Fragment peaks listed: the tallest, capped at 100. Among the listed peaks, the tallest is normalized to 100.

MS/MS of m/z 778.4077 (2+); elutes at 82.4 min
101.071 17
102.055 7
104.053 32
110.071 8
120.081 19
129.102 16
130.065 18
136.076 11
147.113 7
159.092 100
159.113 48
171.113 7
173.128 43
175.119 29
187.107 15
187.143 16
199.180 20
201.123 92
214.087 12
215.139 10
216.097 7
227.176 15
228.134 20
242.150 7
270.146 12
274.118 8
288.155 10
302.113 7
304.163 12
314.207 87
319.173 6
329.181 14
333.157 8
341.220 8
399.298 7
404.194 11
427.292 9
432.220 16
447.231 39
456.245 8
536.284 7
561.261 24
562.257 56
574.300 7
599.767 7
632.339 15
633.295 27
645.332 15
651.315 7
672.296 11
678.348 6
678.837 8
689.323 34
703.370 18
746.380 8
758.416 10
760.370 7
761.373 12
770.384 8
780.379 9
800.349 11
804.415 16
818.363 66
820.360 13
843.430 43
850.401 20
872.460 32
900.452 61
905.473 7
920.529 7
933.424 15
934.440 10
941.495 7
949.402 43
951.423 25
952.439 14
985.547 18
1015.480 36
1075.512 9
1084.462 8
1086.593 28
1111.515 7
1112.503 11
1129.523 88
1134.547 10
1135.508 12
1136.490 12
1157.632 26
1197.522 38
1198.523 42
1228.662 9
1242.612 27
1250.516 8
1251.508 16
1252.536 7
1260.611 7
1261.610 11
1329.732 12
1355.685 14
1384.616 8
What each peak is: y1 = 175.119, y3 = 319.173, y5 = 447.231, y6 = 562.257, y7 = 633.295, y8 = 746.380, y9 = 843.430, y10 = 900.452, y11 = 1015.480, y12 = 1129.523, y13 = 1242.612, y14 = 1355.685, y14++ = 678.348, b2 = 201.123, b3 = 314.207, b4 = 427.292, y12-H2O = 1111.515, y12-NH3 = 1112.503, a2 = 173.128, a4 = 399.298, int(GAS) = 216.097, int(LIN) = 341.220, int(LIND) = 456.245
Candidate: TVLINDGPLAN(+0.98)GASGR
Certainty: 99%
Other contenders: none close
Modifications: deamidation on N11
Elemental formula: C65H110N20O24
Calculated mass: 1554.8002 Da
Cleavages seen: 12 of 15
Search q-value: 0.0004
Precursor neutral mass: 1554.801 Da
Order not shown by the fragments: T1-V2, G12-A13, S14-G15

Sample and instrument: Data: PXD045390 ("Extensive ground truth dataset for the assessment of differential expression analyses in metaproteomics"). Protein cleavage by trypsin. For these measurements the instrument was Orbitrap Exploris 480 and fragmentation was done by HCD.